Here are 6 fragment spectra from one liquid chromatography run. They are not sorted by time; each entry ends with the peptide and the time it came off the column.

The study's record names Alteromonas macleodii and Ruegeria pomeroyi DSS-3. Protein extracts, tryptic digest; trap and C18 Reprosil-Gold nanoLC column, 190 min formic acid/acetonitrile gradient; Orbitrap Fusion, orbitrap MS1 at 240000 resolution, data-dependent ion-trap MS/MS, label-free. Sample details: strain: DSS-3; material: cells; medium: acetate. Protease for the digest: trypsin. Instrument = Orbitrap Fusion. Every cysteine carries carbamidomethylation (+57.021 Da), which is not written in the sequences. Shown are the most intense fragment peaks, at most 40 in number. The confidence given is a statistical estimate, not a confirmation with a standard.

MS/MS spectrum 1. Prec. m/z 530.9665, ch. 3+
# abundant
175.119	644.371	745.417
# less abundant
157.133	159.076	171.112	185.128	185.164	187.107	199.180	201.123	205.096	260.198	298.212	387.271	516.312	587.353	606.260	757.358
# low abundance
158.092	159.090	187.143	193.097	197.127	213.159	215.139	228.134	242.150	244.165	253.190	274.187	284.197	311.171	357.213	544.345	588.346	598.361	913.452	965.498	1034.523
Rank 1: IAILGASGYTGAELVR
Confidence in the match: very strong, 99%
Identified fragments: 157.13 a2, 158.09 y1-NH3, 159.08 AS internal, 171.11 LG internal, 175.12 y1, 185.13 b2, 185.16 LV-CO internal, 213.16 LV internal, 242.15 LGA internal, 274.19 y2, 284.20 ILG internal, 298.21 b3, 387.27 y3, 516.31 y4, 587.35 y5, 644.37 y6, 745.42 y7, 965.50 y9, 1034.52 y10-H2O
RT: 101.6 min

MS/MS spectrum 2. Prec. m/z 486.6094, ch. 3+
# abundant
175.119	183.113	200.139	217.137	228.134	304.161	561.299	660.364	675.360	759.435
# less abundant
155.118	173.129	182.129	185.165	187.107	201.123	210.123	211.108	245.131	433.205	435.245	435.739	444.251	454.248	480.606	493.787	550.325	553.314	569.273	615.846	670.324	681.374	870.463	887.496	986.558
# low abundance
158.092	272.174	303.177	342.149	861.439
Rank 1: QVMLVQVVKEER
Confidence in the match: very strong, 99%
Identified fragments: 158.09 y1-NH3, 175.12 y1, 200.14 a2, 210.12 b2-H2O, 211.11 b2-NH3, 217.14 ML-CO internal, 228.13 b2, 245.13 ML internal, 304.16 y2, 342.15 b3-NH3, 433.21 y3, 435.25 y7-H2O²⁺, 435.74 y7-NH3²⁺, 444.25 y7²⁺, 454.25 b4-H2O, 480.61 prec-H2O³⁺, 493.79 y8²⁺, 550.33 y9²⁺, 553.31 b5-H2O, 561.30 y4, 615.85 y10²⁺, 660.36 y5, 681.37 b6-H2O, 759.44 y6, 870.46 y7-NH3, 887.50 y7, 986.56 y8
RT: 78.9 min

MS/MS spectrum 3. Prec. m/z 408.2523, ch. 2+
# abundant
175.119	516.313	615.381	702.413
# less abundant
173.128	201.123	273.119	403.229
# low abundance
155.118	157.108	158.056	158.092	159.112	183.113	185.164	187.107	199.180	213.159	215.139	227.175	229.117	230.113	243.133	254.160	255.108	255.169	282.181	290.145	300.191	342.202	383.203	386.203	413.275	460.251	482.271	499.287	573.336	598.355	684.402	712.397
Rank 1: ISVLIDR
Confidence in the match: very strong, 99%
Identified fragments: 157.11 y1-H2O, 158.09 y1-NH3, 159.11 SV-CO internal, 173.13 a2, 175.12 y1, 183.11 b2-H2O, 185.16 VL-CO internal, 187.11 SV internal, 199.18 LI-CO internal, 201.12 b2, 213.16 VL internal, 227.18 LI internal, 229.12 ID internal, 273.12 y2-NH3, 282.18 b3-H2O, 290.15 y2, 300.19 b3, 342.20 LID internal, 386.20 y3-NH3, 403.23 y3, 413.28 b4, 499.29 y4-NH3, 516.31 y4, 598.36 y5-NH3, 615.38 y5, 684.40 y6-H2O, 702.41 y6
RT: 70.6 min

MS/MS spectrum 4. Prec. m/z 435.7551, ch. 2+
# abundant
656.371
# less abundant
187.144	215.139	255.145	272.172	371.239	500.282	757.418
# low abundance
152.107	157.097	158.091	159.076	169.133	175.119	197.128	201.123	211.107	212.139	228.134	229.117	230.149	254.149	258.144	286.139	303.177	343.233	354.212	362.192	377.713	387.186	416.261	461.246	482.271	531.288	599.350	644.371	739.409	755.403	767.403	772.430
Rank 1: LTGVEVPR
Confidence in the match: very strong, 99%
Identified fragments: 157.10 GV internal, 158.09 y1-NH3, 159.08 TG internal, 175.12 y1, 187.14 a2, 197.13 b2-H2O, 201.12 VE-CO internal, 211.11 VE-H2O internal, 215.14 b2, 229.12 VE internal, 254.15 b3-H2O, 255.15 y2-NH3, 258.14 TGV internal, 272.17 y2, 286.14 GVE internal, 354.21 y3-NH3, 371.24 y3, 387.19 TGVE internal, 482.27 y4-H2O, 500.28 y4, 656.37 y6, 739.41 y7-H2O, 757.42 y7
RT: 60.1 min

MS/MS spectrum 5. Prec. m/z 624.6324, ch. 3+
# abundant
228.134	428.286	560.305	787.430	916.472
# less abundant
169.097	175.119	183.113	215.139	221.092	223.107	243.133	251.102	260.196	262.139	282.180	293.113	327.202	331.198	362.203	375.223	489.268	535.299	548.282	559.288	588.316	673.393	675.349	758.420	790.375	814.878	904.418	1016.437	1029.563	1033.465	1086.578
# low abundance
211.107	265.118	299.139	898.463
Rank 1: LNVVSYYENDSCPALK
Confidence in the match: very strong, 99%
Identified fragments: 211.11 b2-NH3, 228.13 b2, 260.20 y2, 282.18 PAL internal, 327.20 b3, 428.29 y4, 588.32 y5, 675.35 y6, 790.38 y7, 904.42 y8, 1016.44 y9-NH3, 1033.47 y9
RT: 93.5 min

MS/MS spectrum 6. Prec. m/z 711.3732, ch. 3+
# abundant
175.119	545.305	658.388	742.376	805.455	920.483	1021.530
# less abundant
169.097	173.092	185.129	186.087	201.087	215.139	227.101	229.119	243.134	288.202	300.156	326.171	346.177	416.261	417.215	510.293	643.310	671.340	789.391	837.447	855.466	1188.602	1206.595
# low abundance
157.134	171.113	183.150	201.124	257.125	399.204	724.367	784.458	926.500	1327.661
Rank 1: APFTPEVLAGQTDFLEQIR
Confidence in the match: very strong, 99%
Identified fragments: 157.13 LA-CO internal, 169.10 b2, 175.12 y1, 185.13 LA internal, 186.09 GQ internal, 201.12 EV-CO internal, 215.14 LE-CO internal, 227.10 PE internal, 229.12 EV internal, 243.13 LE internal, 257.13 AGQ internal, 288.20 y2, 326.17 PEV internal, 346.18 PFT internal, 399.20 b4-H2O, 416.26 y3, 417.22 b4, 510.29 PEVLA internal, 545.31 y4, 643.31 b6, 658.39 y5, 671.34 PFTPEV internal, 724.37 b7-H2O, 742.38 b7, 805.46 y6, 837.45 b8-H2O, 855.47 b8, 920.48 y7, 926.50 b9, 1021.53 y8, 1188.60 y10-H2O, 1327.66 b13
RT: 127.1 min